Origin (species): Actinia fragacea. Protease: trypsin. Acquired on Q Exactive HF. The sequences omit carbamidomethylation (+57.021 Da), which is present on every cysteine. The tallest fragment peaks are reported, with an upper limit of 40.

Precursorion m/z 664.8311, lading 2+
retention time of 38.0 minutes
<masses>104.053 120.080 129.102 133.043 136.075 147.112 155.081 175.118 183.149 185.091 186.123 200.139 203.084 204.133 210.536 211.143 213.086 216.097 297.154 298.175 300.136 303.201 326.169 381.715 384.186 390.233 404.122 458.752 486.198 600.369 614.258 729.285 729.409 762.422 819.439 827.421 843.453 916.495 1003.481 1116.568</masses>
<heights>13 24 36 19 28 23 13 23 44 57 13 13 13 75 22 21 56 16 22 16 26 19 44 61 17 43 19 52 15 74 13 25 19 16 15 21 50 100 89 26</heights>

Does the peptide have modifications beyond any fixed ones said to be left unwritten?
No, there is none to report.

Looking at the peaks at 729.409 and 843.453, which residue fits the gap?
A gap of 114.044 fits asparagine (N), residue mass 114.043.

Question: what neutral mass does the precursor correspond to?
1327.648 Da, found by subtracting 1.00728 from the m/z and multiplying the difference by 2.

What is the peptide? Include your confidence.
DPLCNEPISVGK
Probability: 99%
Competing matches: n/a

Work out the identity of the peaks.
y1-H2O 129.10; Imm-C(cam) 133.04; y1 147.11; int. PL-CO 183.15; a2 185.09; y2-H2O 186.12; y2 204.13; int. PL 211.14; b2 213.09; a3 298.18; y3 303.20; b3 326.17; y4 390.23; int. CNE 404.12; b4 486.20; y6 600.37; int. PLCNE 614.26; b6 729.29; y7 729.41; y8 843.45; y9 1003.48; y10 1116.57

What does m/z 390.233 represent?
That's y4 at m/z 390.233, in other words the last 4 residues (SVGK), charge 1+.

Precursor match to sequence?
The m/z calculates to 664.8294, so the error is +2.6 ppm.

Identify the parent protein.
Transport and Golgi organization protein 1 homolog isoform X1 (LOC116299628, A0A6P8I807, Actinia tenebrosa), residues 32 to 43.